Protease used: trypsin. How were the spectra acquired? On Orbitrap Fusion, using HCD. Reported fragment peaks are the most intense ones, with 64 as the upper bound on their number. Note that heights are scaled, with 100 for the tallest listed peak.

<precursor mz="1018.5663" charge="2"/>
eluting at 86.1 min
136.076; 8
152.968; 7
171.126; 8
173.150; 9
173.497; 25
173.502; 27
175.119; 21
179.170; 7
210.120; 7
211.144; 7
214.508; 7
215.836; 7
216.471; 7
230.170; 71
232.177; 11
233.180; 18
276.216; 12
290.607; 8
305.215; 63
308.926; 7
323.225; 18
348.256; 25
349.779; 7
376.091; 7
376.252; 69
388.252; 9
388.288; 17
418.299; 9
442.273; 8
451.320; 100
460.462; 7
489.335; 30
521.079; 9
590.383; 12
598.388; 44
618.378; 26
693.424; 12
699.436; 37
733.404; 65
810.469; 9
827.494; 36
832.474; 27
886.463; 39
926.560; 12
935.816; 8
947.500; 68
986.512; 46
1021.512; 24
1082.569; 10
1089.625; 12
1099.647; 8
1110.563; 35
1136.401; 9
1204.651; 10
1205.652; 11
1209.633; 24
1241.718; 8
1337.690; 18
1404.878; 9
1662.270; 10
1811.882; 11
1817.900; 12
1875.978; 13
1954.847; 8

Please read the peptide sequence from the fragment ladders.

Taking the precursor at m/z 1018.5663 with its charge of 2+, we get a neutral mass of 2035.118 Da.

y ladder, read from the C-terminal end, beginning with water plus a proton (19.018):
y1 451.320: +432.302 = K(+304.21)
y2 598.388: +147.068 = F
y3 699.436: +101.048 = T
y4 827.494: +128.058 = Q
y5 926.560: +99.066 = V
y6 1089.625: +163.065 = Y
y7 1204.651: +115.026 = D
Beyond the last y ion, up to the whole peptide (MH+): 831.47 = residues not identified by this step

Start at 1.007 (a proton) and follow the b series from the N-terminus:
b1 376.252: +375.245 = A with the terminal +304.21
b2 489.335: +113.083 = L/I
b3 618.378: +129.043 = E
b4 733.404: +115.026 = D
b5 832.474: +99.070 = V
b6 947.500: +115.026 = D
b7 1110.563: +163.063 = Y
b8 1209.633: +99.070 = V
b9 1337.690: +128.057 = Q
Remainder from the last b ion to MH+ minus water: 680.42 = residues not identified by this step

Sequence matched: (+304.21)-ALEDVDYVQTFK(+304.21) (theoretical mass 2035.112 Da). Caveat: nothing in these steps tells L from I.

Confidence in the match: firm
What each peak is: {"136.08": "immonium Y", "305.22": "whole tag", "348.26": "a1", "376.25": "b1", "451.32": "y1", "489.34": "b2", "590.38": "a3", "598.39": "y2", "618.38": "b3", "699.44": "y3", "733.40": "b4", "810.47": "y4-NH3", "827.49": "y4", "832.47": "b5", "926.56": "y5", "947.50": "b6", "1082.57": "a7", "1089.63": "y6", "1110.56": "b7", "1204.65": "y7", "1205.65": "y7+i", "1209.63": "b8", "1337.69": "b9"}